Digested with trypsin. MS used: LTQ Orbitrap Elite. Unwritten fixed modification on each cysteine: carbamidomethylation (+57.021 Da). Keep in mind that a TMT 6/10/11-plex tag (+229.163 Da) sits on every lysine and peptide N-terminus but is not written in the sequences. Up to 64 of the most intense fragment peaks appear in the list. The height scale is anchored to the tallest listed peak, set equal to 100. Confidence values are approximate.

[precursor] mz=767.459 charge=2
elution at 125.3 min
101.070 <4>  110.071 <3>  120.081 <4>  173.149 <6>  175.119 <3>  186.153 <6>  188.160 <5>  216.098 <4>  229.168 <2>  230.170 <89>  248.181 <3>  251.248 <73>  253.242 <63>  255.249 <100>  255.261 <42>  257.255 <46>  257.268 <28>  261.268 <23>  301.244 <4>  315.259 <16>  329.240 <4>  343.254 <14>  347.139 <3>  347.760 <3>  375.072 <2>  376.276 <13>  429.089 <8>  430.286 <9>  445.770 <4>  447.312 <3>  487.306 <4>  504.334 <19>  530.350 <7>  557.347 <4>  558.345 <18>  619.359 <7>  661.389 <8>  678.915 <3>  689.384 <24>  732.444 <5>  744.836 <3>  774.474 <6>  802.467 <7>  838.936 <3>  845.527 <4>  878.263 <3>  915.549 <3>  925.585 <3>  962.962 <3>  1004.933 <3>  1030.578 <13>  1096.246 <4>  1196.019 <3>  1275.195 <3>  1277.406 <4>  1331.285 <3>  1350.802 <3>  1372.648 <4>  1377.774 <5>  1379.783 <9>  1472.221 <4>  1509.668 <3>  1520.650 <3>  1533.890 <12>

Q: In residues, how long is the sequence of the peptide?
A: 9 residues in total.

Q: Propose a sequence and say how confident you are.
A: LSQMILDQK
Estimated probability: 0.99
Next best: none in contention

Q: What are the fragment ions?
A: 376.276 [y1]; 504.334 [y2]; 619.359 [y3]; 732.444 [y4]; 845.527 [y5]; 343.254 [b1]; 430.286 [b2]; 558.345 [b3]; 689.384 [b4]; 802.467 [b5]; 915.549 [b6]; 1030.578 [b7]; 487.306 [y2-NH3]; 315.259 [a1]; 530.350 [a3]; 661.389 [a4]; 774.474 [a5]; 347.139 [int SQM]; 101.070 [imm Q]; 230.170 [whole tag]